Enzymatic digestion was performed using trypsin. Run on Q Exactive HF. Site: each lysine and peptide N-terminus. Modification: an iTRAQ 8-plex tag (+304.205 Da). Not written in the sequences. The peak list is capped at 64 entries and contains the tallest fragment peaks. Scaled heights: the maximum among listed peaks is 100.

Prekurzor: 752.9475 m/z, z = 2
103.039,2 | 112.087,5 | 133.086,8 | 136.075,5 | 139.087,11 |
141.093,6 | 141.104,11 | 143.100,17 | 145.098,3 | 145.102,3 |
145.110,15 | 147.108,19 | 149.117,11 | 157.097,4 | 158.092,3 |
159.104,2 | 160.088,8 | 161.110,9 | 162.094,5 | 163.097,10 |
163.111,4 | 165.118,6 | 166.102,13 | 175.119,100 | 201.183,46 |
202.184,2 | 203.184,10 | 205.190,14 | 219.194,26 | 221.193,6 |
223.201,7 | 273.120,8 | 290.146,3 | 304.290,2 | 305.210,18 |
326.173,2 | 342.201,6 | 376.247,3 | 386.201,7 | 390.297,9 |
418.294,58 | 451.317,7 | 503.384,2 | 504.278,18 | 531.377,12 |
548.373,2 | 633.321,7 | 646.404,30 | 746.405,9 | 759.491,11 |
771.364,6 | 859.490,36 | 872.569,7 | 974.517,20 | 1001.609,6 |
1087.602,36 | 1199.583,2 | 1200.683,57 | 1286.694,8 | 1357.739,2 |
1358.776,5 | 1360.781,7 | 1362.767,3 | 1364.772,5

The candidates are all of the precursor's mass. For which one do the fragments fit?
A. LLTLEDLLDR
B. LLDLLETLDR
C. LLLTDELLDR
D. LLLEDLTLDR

B, that is, LLDLLETLDR.

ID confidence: 99%
Peak identities: y1 at 175.119 | b1 at 418.294 | y7 at 859.490 | y9 at 1087.602 | b3 at 646.404 | y8 at 974.517 | y4 at 504.278 | b2 at 531.377 | b4 at 759.491 | a1 at 390.297 | y6 at 746.405 | y2-NH3 at 273.120 | b5 at 872.569 | y5 at 633.321 | y3-NH3 at 386.201 | LDL internal at 342.201 | b6 at 1001.609 | Imm-R-NH3 at 112.087 | y1-NH3 at 158.092 | y2 at 290.146 | a2 at 503.384